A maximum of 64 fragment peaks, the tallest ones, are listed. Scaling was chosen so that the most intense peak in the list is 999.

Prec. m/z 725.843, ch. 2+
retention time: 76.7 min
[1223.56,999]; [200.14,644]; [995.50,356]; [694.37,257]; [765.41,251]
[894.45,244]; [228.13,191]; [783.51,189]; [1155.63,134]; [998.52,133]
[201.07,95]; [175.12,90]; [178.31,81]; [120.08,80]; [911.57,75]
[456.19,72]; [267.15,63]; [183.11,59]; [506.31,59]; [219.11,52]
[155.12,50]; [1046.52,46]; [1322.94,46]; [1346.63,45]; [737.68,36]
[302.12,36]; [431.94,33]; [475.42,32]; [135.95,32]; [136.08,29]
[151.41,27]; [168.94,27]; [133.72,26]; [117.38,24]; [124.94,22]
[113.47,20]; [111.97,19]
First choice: NIC[Nethylmaleimide]TEAGMFAIR
Estimated confidence: 0.99
Other contenders: none
Modified residues: N-ethylmaleimide on C3
Elemental formula: C62H99N17O19S2
Assigned peaks:
120.08  F immonium
175.12  y1
200.14  a2
219.11  internal-FA
228.13  b2
456.19  b3
506.31  y4
694.37  y6
765.41  y7
894.45  y8
995.50  y9
1223.56  y10

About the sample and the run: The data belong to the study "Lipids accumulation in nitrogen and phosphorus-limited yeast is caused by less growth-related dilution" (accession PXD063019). The study's record names Yarrowia lipolytica and Rhodotorula toruloides. The sample: strain: IFO0880; material: cells; method: label-free data-dependent acquisition, Orbitrap Fusion Lumos. The sample was digested using trypsin. Fragmented by HCD.